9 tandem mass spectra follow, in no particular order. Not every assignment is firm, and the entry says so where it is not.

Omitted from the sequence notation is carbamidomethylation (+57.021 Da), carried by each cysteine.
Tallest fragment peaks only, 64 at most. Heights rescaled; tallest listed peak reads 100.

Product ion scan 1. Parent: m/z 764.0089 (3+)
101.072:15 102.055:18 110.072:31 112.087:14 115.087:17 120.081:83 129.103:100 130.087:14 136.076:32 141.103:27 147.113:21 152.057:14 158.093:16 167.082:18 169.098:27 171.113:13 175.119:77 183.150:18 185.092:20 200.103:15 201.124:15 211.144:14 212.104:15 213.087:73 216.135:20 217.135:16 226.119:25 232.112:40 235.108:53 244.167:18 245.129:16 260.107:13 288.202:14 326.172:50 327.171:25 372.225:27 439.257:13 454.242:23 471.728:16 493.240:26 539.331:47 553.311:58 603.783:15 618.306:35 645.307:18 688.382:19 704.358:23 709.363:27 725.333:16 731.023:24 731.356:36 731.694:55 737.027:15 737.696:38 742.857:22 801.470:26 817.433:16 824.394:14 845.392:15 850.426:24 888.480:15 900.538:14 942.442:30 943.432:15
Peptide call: SKEVGDVY[Phospho]ATSEPAEAFHDR at M+2
Confidence: 0.25
Close rivals: SKEVGDVYATS[Phospho]EPAEAFHDR at M+2, 0.10; SKEVGDVYAT[Phospho]SEPAEAFHDR at M+2, 0.05; anything else, 0.60
Peak labels for the leading candidate: 175.12: y1, 645.31: y5, 845.39: y7, 942.44: y8, 471.73: y8²⁺, 216.14: b2, 158.09: y1-NH3, 327.17: b3-H2O, 102.06: immonium E, 110.07: immonium H, 112.09: immonium R-NH3, 120.08: immonium F, 136.08: immonium Y

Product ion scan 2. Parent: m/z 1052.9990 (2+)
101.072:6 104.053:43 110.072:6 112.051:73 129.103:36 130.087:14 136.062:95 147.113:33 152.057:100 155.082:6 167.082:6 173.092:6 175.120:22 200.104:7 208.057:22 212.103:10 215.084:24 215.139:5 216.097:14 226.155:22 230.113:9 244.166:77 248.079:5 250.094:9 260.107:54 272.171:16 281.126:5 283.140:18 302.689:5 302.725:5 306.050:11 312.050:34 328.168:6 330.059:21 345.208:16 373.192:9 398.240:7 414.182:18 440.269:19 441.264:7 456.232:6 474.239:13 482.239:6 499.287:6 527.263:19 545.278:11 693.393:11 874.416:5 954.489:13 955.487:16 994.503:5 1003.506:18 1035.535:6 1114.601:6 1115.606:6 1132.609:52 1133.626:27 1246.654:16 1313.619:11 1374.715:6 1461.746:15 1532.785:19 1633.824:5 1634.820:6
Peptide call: GAMLTASQNPGERPPT[Phospho]ATPK at M+1
Confidence: 0.75
Close rivals: GAMLTASQNPGERPPTAT[Phospho]PK at M+1, 0.25
Peak labels for the leading candidate: 147.11: y1, 244.17: y2, 345.21: y3, 260.11: b3, 373.19: b4, 474.24: b5, 545.28: b6, 874.42: b9, 1313.62: b13, 129.10: y1-H2O, 130.09: y1-NH3, 226.16: y2-H2O, 398.24: y4-H2O, 499.29: y5-H3PO4, 693.39: y7-H3PO4, 1132.61: y11-H3PO4, 1246.65: y12-H3PO4, 1374.72: y13-H3PO4, 1461.75: y14-H3PO4, 1532.79: y15-H3PO4, 1633.82: y16-H3PO4, 456.23: b5-H2O, 527.26: b6-H2O, 101.07: a2, 1003.51: prec-H3PO4²⁺, 104.05: immonium M, 1634.82: y16-H3PO4 13C

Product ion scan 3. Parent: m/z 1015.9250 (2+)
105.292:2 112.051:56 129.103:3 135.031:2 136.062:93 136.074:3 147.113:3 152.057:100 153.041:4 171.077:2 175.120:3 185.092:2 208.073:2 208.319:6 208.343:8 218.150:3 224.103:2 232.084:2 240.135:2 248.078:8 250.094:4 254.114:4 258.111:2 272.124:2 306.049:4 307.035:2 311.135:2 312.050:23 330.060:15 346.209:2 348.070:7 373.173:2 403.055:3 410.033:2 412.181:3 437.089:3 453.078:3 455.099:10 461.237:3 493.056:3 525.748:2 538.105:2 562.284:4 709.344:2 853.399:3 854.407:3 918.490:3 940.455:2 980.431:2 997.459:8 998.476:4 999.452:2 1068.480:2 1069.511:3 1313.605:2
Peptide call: S[Phospho]TTTGSTSGTAGSGSFTDQAK at M+2
Confidence: 0.30
Close rivals: STTTGS[Phospho]TSGTAGSGSFTDQAK at M+2, 0.15; ST[Phospho]TTGSTSGTAGSGSFTDQAK at M+2, 0.10; STTTGST[Phospho]SGTAGSGSFTDQAK at M+2, 0.10; anything else, 0.35
Peak labels for the leading candidate: 147.11: y1, 218.15: y2, 346.21: y3, 461.24: y4, 562.28: y5, 709.34: y6, 853.40: y8, 997.46: y10, 1313.61: y14, 129.10: y1-H2O, 980.43: y10-NH3, 525.75: y11-H2O²⁺, 171.08: b2-H3PO4, 272.12: b3-H3PO4, 373.17: b4-H3PO4, 854.41: y8 13C

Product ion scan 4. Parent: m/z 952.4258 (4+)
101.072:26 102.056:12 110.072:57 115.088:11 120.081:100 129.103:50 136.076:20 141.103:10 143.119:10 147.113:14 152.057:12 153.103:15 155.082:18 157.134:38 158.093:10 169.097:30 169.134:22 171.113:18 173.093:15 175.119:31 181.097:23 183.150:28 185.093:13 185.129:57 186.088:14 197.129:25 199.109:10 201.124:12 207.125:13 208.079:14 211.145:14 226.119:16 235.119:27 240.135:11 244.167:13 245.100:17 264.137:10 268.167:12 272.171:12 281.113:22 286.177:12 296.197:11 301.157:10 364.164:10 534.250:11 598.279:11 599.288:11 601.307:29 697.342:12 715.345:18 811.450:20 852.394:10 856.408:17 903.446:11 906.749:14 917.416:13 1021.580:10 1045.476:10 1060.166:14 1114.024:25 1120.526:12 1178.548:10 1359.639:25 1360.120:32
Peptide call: LATPM[Oxidation]GSTTIPHEQPAGRPGAQGYSAS[Phospho]GASDSSAAHSR at M+2
Confidence: 0.25
Close rivals: LATPM[Oxidation]GSTTIPHEQPAGRPGAQGYS[Phospho]ASGASDSSAAHSR at M+2, 0.20; anything else, 0.55
Peak labels for the leading candidate: 175.12: y1, 181.10: y5³⁺, 715.35: y7, 917.42: y9, 1045.48: y11, 185.13: b2, 286.18: b3, 158.09: y1-NH3, 697.34: y7-H2O, 1114.02: y24-H3PO4²⁺, 1359.64: y28-H3PO4²⁺, 268.17: b3-H2O, 157.13: a2, 226.12: int. PAG, 364.16: int. PHE, 101.07: immonium Q, 102.06: immonium E, 110.07: immonium H, 136.08: immonium Y

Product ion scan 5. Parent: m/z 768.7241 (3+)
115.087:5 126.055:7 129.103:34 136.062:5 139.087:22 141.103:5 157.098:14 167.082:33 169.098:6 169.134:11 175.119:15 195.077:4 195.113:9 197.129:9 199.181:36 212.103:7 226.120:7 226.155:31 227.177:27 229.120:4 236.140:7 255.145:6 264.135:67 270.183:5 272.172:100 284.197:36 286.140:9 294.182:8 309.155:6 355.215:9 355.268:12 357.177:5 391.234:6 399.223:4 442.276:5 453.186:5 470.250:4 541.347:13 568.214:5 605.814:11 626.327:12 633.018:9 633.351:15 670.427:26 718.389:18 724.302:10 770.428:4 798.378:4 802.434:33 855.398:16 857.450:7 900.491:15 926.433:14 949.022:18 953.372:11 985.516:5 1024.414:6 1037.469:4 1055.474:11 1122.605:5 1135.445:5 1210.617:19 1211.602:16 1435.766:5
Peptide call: AAS[Phospho]PPPVPAPKPQQSNDVAVPR at M+1
Confidence: 0.90
Peak labels: 175.12: y1, 272.17: y2, 442.28: y4, 541.35: y5, 857.45: y8, 985.52: y9, 1210.62: y11, 605.81: y11²⁺, 1435.77: y13, 718.39: y13²⁺, 802.43: y15²⁺, 900.49: y17²⁺, 949.02: y18²⁺, 255.15: y2-NH3, 212.10: b3-H3PO4, 309.16: b4-H3PO4, 115.09: a2, 270.18: int. VAV, 286.14: int. DVA, 294.18: int. PPV, 391.23: int. PPPV

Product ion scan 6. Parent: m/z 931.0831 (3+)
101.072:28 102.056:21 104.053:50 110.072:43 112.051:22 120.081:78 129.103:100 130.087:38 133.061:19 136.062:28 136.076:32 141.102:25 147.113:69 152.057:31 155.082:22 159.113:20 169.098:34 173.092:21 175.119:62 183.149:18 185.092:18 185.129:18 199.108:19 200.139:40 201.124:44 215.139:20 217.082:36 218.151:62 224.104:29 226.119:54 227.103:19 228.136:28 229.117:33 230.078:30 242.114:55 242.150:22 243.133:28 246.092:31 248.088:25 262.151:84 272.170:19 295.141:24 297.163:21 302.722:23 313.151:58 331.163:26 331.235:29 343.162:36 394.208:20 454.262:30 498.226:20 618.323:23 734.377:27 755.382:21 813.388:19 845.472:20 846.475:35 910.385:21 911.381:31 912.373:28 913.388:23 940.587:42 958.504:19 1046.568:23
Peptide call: ASTAISELDGSDYFGASS[Phospho]PVHQIDSR at M+1
Confidence: 0.35
Close rivals: ASTAISELDGSDYFGAS[Phospho]SPVHQIDSR at M+1, 0.15; ASTAISELDGSDY[Phospho]FGASSPVHQIDSR at M+1, 0.05; anything else, 0.45
Peak labels for the leading candidate: 175.12: y1, 262.15: y2, 618.32: y5, 755.38: y6, 331.16: b4, 242.11: b3-H2O, 313.15: b4-H2O, 101.07: immonium Q, 102.06: immonium E, 110.07: immonium H, 120.08: immonium F, 136.08: immonium Y

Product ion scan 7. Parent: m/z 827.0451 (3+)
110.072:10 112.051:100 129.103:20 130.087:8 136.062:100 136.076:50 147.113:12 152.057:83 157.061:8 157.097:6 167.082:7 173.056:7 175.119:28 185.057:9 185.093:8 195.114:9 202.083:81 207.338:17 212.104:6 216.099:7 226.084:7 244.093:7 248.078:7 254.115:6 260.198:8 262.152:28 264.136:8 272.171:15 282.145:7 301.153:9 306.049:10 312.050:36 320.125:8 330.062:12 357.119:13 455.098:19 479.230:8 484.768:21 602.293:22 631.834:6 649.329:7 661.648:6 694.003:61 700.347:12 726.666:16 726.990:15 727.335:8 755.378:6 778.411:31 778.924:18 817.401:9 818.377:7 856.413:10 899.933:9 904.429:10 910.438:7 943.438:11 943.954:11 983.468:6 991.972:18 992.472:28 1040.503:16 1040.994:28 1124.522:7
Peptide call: SNVPPSSSGSMSPQS[Phospho]PIRPNESR at M+1
Confidence: 0.90
Close rivals: SNVPPSSSGSMS[Phospho]PQSPIRPNESR at M+1, 0.05
Peak labels for the leading candidate: 175.12: y1, 262.15: y2, 602.29: y5, 484.77: y8²⁺, 726.67: y20³⁺, 202.08: b2, 301.15: b3, 631.83: y11-H3PO4²⁺, 856.41: y16-H3PO4²⁺, 899.93: y17-H3PO4²⁺, 943.44: y18-H3PO4²⁺, 991.97: y19-H3PO4²⁺, 1040.50: y20-H3PO4²⁺, 185.06: b2-NH3, 264.14: int. PPS-H2O, 282.15: int. PPS, 992.47: y19-H3PO4²⁺ 13C

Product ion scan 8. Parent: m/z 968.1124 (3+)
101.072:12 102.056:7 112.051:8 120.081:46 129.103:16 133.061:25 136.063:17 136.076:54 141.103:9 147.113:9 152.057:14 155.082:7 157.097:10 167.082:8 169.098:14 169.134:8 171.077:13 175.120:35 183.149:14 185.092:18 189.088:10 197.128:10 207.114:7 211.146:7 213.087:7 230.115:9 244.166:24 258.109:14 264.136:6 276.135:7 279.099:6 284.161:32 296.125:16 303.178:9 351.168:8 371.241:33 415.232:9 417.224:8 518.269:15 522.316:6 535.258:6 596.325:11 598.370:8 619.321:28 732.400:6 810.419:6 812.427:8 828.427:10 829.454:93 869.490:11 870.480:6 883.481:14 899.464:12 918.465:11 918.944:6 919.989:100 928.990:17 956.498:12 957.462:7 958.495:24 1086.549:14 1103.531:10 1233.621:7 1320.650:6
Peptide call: STLPS[Phospho]PPSSPSSSSTTSFQEPLTTNQR at M+1
Confidence: 0.25
Close rivals: STLPSPPSS[Phospho]PSSSSTTSFQEPLTTNQR at M+1, 0.25; STLPSPPS[Phospho]SPSSSSTTSFQEPLTTNQR at M+1, 0.05; STLPSPPSSPS[Phospho]SSSTTSFQEPLTTNQR at M+1, 0.05; anything else, 0.40
Peak labels for the leading candidate: 175.12: y1, 303.18: y2, 417.22: y3, 518.27: y4, 619.32: y5, 732.40: y6, 829.45: y7, 415.23: y7²⁺, 958.50: y8, 1086.55: y9, 1233.62: y10, 1320.65: y11, 189.09: b2, 812.43: y7-NH3, 535.26: y9-NH3²⁺, 171.08: b2-H2O, 284.16: b3-H2O, 101.07: immonium Q, 102.06: immonium E, 120.08: immonium F

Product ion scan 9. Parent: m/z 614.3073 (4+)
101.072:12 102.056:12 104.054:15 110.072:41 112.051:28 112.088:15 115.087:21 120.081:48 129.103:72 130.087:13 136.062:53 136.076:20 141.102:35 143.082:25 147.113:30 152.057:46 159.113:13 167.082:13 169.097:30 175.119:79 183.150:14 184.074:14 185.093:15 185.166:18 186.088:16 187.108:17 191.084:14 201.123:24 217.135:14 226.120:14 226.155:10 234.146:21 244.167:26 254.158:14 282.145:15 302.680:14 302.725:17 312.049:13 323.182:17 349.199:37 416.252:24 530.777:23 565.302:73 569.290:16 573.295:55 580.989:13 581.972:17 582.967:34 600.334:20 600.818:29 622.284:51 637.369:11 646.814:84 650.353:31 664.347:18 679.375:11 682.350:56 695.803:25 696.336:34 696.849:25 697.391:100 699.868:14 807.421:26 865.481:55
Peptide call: AGSRERPS[Phospho]PPAGM[Oxidation]VVPAPPSPATK at M+1
Confidence: 0.80
Close rivals: AGS[Phospho]RERPSPPAGM[Oxidation]VVPAPPSPATK at M+1, 0.10
Peak labels for the leading candidate: 147.11: y1, 416.25: y4, 600.33: y6, 697.39: y7, 349.20: y7²⁺, 865.48: y9, 622.28: b12²⁺, 695.80: b13²⁺, 129.10: y1-H2O, 130.09: y1-NH3, 679.38: y7-H2O, 573.30: b12-H3PO4²⁺, 646.81: b13-H3PO4²⁺, 101.07: a2, 226.12: int. PAG, 282.15: int. PPS, 102.06: immonium E, 104.05: immonium M, 112.09: immonium R-NH3

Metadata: The sample was sourced from Neurospora crassa. Cleaved with trypsin. Run on Q Exactive.